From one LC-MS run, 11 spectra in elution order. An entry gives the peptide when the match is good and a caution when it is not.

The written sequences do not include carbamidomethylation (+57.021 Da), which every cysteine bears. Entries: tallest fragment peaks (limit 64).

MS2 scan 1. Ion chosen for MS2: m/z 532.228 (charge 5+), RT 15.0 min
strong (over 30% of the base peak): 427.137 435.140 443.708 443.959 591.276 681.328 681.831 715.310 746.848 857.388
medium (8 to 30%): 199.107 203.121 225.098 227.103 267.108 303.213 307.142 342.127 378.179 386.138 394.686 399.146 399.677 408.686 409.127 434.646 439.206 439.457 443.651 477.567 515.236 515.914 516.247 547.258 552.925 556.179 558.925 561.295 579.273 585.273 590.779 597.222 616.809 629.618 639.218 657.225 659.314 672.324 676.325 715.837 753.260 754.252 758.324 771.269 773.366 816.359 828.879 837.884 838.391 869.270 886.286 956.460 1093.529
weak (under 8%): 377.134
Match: CEHETNDPEDLHSHVVNEHACK [confident]
Modified residues: only the fixed ones | Molecular formula: C107H161N35O41S2 | Calculated mass: 2656.1031 Da
Fragment ions: 199.107: PE-CO internal; 225.098: HS internal; 227.103: PE internal; 267.108: EH internal; 307.142: y2; 342.127: DPE internal; 377.134: b6-H2O^2; 378.179: y3; 386.138: b6^2; 399.146: a3; 409.127: b3-H2O; 427.137: b3; 434.646: b7-H2O^2; 435.140: b7-NH3^2; 443.651: b7^2; 477.567: y12^3; 515.236: y4; 515.914: y13^3; 516.247: y13^3 isotope; 547.258: y9^2; 556.179: b4; 558.925: y14^3; 590.779: y10^2; 591.276: y15^3; 629.618: y16^3; 639.218: b5-H2O; 657.225: b5; 659.314: y11^2; 753.260: b6-H2O; 754.252: b6-NH3; 758.324: y6; 771.269: b6; 773.366: y13^2; 828.879: y14-H2O^2; 837.884: y14^2; 838.391: y14^2 isotope; 857.388: y7; 869.270: b7-NH3; 886.286: b7; 956.460: y8; 1093.529: y9

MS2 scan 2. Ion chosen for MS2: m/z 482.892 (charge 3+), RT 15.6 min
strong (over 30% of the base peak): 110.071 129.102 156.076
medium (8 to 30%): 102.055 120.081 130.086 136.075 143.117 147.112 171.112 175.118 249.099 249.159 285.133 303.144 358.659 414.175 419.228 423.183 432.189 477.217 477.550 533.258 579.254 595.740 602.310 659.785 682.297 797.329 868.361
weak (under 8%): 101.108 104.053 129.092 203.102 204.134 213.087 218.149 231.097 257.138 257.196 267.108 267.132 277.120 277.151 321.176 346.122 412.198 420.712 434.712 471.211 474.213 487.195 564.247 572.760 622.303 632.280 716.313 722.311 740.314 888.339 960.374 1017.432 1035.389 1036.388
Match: KKTEDEHFEFH [confident]
Modified residues: none | Molecular formula: C65H91N17O21 | Calculated mass: 1445.6575 Da
Fragment ions: 101.108: a1; 102.055: imm E; 110.071: imm H; 120.081: imm F; 129.102: b2^2; 156.076: y1; 171.112: b3-NH3^2; 203.102: TE-CO internal; 213.087: TE-H2O internal; 231.097: TE internal; 249.099: EH-H2O internal; 257.196: b2; 267.108: EH internal; 285.133: y2-H2O; 303.144: y2; 346.122: TED internal; 358.659: y5^2; 414.175: y3-H2O; 423.183: y6^2; 432.189: y3; 434.712: b7^2; 477.217: prec-NH3^3; 477.550: prec-NH3^3 isotope; 564.247: b9-NH3^2; 572.760: b9^2; 579.254: y4; 595.740: y9^2; 602.310: b5; 659.785: y10^2; 716.313: y5; 960.374: y7

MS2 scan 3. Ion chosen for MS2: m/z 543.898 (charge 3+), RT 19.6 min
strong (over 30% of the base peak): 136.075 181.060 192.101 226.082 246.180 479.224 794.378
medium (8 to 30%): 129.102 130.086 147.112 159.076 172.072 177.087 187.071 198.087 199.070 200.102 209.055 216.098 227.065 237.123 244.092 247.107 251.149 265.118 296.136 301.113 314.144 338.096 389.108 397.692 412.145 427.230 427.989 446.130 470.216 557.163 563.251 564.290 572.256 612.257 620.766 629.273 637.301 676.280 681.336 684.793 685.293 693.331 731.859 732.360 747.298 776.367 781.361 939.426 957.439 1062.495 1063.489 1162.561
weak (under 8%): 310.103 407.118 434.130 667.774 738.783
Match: Q[+0.9840]NENGEYTEHLHSA [likely] / QN[+0.9840]ENGEYTEHLHSA [unlikely]
Fragment ions for the leading candidate: 136.075: imm Y; 159.076: y2-H2O; 172.072: NG internal; 177.087: y2; 187.071: GE internal; 216.098: a2; 226.082: b2-H2O; 227.065: b2-NH3; 237.123: YT-CO internal; 244.092: b2; 247.107: YT-H2O internal; 251.149: HL internal; 265.118: YT internal; 296.136: y3-H2O; 301.113: ENG internal; 314.144: y3; 397.692: y7^2; 427.230: y4; 470.216: y8-H2O^2; 479.224: y8^2; 563.251: y10-H2O^2; 564.290: y5; 572.256: y10^2; 620.766: y11-NH3^2; 629.273: y11^2; 684.793: y12-H2O^2; 685.293: y12-H2O^2 isotope; 693.331: y6; 776.367: y7-H2O; 794.378: y7; 939.426: y8-H2O; 957.439: y8

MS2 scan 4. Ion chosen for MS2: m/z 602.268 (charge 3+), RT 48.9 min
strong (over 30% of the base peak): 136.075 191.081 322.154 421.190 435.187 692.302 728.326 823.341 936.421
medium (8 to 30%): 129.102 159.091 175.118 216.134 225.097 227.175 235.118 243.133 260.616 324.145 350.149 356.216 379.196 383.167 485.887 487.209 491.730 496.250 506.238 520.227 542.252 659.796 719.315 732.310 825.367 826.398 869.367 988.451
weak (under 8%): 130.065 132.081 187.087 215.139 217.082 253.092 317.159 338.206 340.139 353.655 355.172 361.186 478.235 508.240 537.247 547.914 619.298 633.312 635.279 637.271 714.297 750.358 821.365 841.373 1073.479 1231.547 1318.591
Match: YWHSSAHIMGEAMER [confident]
Modified residues: none | Molecular formula: C78H113N23O23S2 | Calculated mass: 1803.7821 Da
Fragment ions: 136.075: imm Y; 159.091: imm W; 175.118: y1; 225.097: HS internal; 322.154: a2; 324.145: WH internal; 350.149: b2; 383.167: HSSA internal; 435.187: b7^2; 485.887: y13^3; 487.209: b3; 491.730: b8^2; 506.238: y4; 537.247: y9^2; 547.914: y14^3; 635.279: y5; 659.796: y12^2; 692.302: y6; 714.297: b6-H2O; 719.315: y13-H2O^2; 728.326: y13^2; 732.310: b6; 821.365: y14^2; 823.341: y7; 841.373: a7; 869.367: b7; 936.421: y8; 1073.479: y9; 1231.547: y11; 1318.591: y12

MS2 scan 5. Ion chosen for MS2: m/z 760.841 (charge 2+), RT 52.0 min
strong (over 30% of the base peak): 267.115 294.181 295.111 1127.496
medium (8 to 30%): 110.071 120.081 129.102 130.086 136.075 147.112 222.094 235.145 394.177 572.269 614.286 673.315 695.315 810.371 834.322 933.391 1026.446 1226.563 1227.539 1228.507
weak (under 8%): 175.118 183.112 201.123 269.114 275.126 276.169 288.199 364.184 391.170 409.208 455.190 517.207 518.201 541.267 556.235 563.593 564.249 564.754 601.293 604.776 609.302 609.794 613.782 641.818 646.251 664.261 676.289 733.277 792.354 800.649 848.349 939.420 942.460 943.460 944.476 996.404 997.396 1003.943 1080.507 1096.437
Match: MYVTSEHTYDFK [confident]
Modified residues: none | Molecular formula: C69H97N15O22S | Calculated mass: 1519.6653 Da
Fragment ions: 110.071: imm H; 120.081: imm F; 129.102: y1-H2O; 130.086: y1-NH3; 136.075: imm Y; 147.112: y1; 183.112: VT-H2O internal; 201.123: VT internal; 267.115: a2; 276.169: y2-H2O; 294.181: y2; 295.111: b2; 364.184: YVT internal; 394.177: b3; 409.208: y3; 564.249: y9^2; 564.754: y9^2 isotope; 572.269: y4; 604.776: y10-H2O^2; 613.782: y10^2; 673.315: y5; 695.315: y11^2; 792.354: y6-H2O; 810.371: y6; 848.349: b7; 939.420: y7; 1026.446: y8; 1127.496: y9; 1226.563: y10

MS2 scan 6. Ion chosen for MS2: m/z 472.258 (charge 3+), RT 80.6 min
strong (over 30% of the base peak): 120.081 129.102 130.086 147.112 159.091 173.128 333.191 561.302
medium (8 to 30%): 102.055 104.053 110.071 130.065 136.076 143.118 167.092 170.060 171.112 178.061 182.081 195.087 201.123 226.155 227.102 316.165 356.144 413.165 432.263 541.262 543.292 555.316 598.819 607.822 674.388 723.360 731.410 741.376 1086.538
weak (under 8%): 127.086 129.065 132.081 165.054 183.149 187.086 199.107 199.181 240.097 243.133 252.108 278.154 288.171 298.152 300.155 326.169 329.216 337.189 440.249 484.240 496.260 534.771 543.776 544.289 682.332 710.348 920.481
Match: SLKPEEGLEVWK [confident]
Modified residues: none | Molecular formula: C65H103N15O20 | Calculated mass: 1413.7504 Da
Fragment ions: 102.055: imm E; 129.102: y1-H2O; 130.086: y1-NH3; 143.118: GL-CO internal; 147.112: y1; 159.091: imm W; 171.112: GL internal; 173.128: a2; 199.107: PE-CO internal; 201.123: b2; 226.155: KP internal; 227.102: PE internal; 243.133: LE internal; 300.155: EGL internal; 316.165: y2-NH3; 329.216: b3; 333.191: y2; 356.144: PEE internal; 413.165: PEEG internal; 432.263: y3; 484.240: KPEE internal; 534.771: y9-H2O^2; 543.292: y4-H2O; 543.776: y9^2; 555.316: b5; 561.302: y4; 598.819: y10-H2O^2; 607.822: y10^2; 674.388: y5; 723.360: b7-H2O; 731.410: y6; 741.376: b7; 1086.538: y9

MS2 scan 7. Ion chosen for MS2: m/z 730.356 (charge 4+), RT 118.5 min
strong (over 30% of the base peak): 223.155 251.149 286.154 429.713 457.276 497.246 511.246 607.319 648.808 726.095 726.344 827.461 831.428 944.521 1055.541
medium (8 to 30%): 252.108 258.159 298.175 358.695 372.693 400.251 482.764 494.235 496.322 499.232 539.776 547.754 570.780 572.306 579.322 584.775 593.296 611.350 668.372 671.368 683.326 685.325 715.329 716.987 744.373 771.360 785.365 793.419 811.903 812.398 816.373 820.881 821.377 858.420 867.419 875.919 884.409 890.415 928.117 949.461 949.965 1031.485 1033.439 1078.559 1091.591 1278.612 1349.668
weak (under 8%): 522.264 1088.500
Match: HLENIHNYFQCLAAENHGVVDGPGVK [confident]
Modified residues: only the fixed ones | Molecular formula: C128H192N38O39S | Calculated mass: 2917.3930 Da
Fragment ions: 223.155: a2; 251.149: b2; 252.108: HN internal; 372.693: b6^2; 400.251: y4; 429.713: b7^2; 457.276: y5; 482.764: y10^2; 494.235: b4; 511.246: b8^2; 539.776: y11^2; 572.306: y6; 579.322: a5; 584.775: b9^2; 607.319: b5; 648.808: b10^2; 671.368: y7; 716.987: b18^3; 726.095: prec-NH3^4; 726.344: prec-NH3^4 isotope; 744.373: b6; 771.360: y21^3; 785.365: b12^2; 811.903: y16^2; 812.398: y16^2 isotope; 820.881: b13^2; 821.377: b21^3; 827.461: y9; 858.420: b7; 867.419: y17-NH3^2; 875.919: y17^2; 949.461: y18^2; 949.965: y18^2 isotope; 1078.559: y11; 1278.612: b10-H2O; 1349.668: y14

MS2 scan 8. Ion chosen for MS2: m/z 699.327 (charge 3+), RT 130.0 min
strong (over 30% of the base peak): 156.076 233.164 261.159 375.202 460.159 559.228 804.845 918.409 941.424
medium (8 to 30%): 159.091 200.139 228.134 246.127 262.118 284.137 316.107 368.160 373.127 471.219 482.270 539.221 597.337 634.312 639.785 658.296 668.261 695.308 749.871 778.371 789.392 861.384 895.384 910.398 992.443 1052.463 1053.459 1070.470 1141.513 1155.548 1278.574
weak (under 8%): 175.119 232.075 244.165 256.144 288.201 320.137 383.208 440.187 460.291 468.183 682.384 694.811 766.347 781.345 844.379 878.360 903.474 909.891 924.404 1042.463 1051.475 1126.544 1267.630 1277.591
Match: LFNISDQHAEPWVVSGCH [confident]
Modified residues: only the fixed ones | Molecular formula: C93H134N26O28S | Calculated mass: 2094.9582 Da
Fragment ions: 156.076: y1; 159.091: imm W; 200.139: NI-CO internal; 228.134: NI internal; 233.164: a2; 256.144: PW-CO internal; 261.159: b2; 262.118: FN internal; 284.137: PW internal; 316.107: y2; 373.127: y3; 375.202: b3; 383.208: PWV internal; 460.159: y4; 468.183: SDQH internal; 471.219: y8^2; 559.228: y5; 639.785: y11^2; 658.296: y6; 694.811: y12-H2O^2; 695.308: y12-NH3^2; 804.845: y14^2; 844.379: y7; 861.384: y15^2; 909.891: y16-NH3^2; 910.398: y16-NH3^2 isotope; 918.409: y16^2; 941.424: y8; 1052.463: y9-H2O; 1053.459: y9-H2O isotope; 1070.470: y9; 1141.513: y10; 1155.548: b10; 1278.574: y11

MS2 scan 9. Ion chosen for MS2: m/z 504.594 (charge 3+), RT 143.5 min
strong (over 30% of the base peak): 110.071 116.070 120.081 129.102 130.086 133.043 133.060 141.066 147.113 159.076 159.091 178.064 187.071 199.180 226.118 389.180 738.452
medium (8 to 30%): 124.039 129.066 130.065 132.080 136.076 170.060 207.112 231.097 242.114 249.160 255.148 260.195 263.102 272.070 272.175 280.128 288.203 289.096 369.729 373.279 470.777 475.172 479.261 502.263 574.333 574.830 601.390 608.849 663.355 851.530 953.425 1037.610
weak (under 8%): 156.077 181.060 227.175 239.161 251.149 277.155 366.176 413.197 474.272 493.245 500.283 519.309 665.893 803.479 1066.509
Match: GECQWLHLDLIK [confident]
Modified residues: only the fixed ones | Molecular formula: C68H106N18O19S | Calculated mass: 1510.7602 Da
Fragment ions: 110.071: imm H; 129.102: y1-H2O; 130.086: y1-NH3; 133.043: imm C(cam); 147.113: y1; 159.076: a2; 159.091: imm W; 187.071: b2; 260.195: y2; 366.176: HLD internal; 369.729: y6^2; 373.279: y3; 475.172: CQW internal; 479.261: LHLD internal; 519.309: y8^2; 574.333: y9-H2O^2; 574.830: y9-NH3^2; 601.390: y5; 663.355: y10^2; 738.452: y6; 851.530: y7; 1037.610: y8

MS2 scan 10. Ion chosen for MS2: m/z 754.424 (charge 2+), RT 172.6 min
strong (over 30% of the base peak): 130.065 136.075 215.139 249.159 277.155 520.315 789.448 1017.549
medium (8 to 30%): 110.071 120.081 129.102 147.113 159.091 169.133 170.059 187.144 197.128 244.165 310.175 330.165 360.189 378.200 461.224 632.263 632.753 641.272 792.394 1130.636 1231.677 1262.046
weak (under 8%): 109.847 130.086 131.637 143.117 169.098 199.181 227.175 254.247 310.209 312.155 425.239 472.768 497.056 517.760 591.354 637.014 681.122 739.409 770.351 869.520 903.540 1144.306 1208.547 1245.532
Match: YLTLDLPTAPLYK [confident]
Modified residues: none | Molecular formula: C73H114N14O20 | Calculated mass: 1506.8334 Da
Fragment ions: 129.102: y1-H2O; 130.086: y1-NH3; 136.075: imm Y; 147.113: y1; 169.098: AP internal; 187.144: LT-CO internal; 197.128: LT-H2O internal; 215.139: LT internal; 249.159: a2; 277.155: b2; 310.175: y2; 312.155: TLD-H2O internal; 330.165: TLD internal; 360.189: b3-H2O; 378.200: b3; 520.315: y4; 591.354: y5; 789.448: y7; 1017.549: y9; 1130.636: y10; 1231.677: y11

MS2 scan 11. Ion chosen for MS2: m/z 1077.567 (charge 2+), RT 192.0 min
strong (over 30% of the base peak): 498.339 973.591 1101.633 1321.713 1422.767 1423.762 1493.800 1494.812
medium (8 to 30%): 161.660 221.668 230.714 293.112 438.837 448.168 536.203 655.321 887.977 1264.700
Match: YEAPSLATGYGAYLAQPLLR [probable]
Modified residues: none | Molecular formula: C100H152N24O29 | Calculated mass: 2153.1157 Da
Fragment ions: 293.112: b2; 498.339: y4; 973.591: y8; 1101.633: y10; 1264.700: y11; 1321.713: y12; 1422.767: y13; 1423.762: y13 isotope; 1493.800: y14; 1494.812: y14 isotope

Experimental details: The sample was taken from Homo sapiens. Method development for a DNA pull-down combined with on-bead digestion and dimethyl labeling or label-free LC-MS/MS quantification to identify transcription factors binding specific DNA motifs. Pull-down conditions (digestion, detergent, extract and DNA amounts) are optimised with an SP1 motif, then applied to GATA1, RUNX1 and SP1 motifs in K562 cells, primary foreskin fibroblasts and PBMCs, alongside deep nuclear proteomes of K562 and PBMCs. Experimental condition: strain: K562; treatment: none (nuclear proteome); extract: nuclear extract, FASP digest; method: label-free, SAX fractionation; fraction: SAX pH 5. Fragmentation | HCD.